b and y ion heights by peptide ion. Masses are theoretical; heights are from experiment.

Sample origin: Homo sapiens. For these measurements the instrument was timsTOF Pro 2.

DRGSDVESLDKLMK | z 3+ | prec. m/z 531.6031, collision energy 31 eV
272.135	16	b2
278.153	34	y2
391.237	21	y3
416.189	17	b4
417.741	28	y7^2
482.263	12	y8^2
519.332	27	y4
531.216	100	b5
531.797	19	y9^2
630.284	48	b6
634.359	23	y5
658.328	22	b12^2
661.337	29	y12^2
723.848	32	b13^2
747.443	12	y6
759.327	29	b7
834.475	43	y7
846.359	14	b8
959.443	27	b9
963.518	23	y8
1074.470	17	b10

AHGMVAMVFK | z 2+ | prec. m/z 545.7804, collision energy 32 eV
209.103	57	b2
294.181	100	y2
524.290	42	y4
567.271	49	b6
595.327	38	y5
698.311	38	b7
797.380	57	b8
825.436	8	y7
882.458	56	y8

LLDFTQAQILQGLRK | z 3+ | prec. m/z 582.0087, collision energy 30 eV
227.175	29	b2
473.319	28	y4
513.825	43	y9^2
577.854	25	y10^2
601.378	21	y5
628.378	23	y11^2
701.912	16	y12^2
714.462	24	y6
759.425	100	y13^2
789.414	19	b7
815.967	20	y14^2
827.546	21	y7
955.605	16	y8
1026.642	20	y9
1154.700	6	y10
1255.748	3	y11

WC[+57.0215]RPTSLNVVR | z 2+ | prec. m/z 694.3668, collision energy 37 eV
373.256	86	y3
503.218	31	b3
687.415	83	y6
788.462	14	y7
885.515	84	y8
901.435	30	b7
1015.478	100	b8
1114.546	67	b9
1213.615	86	b10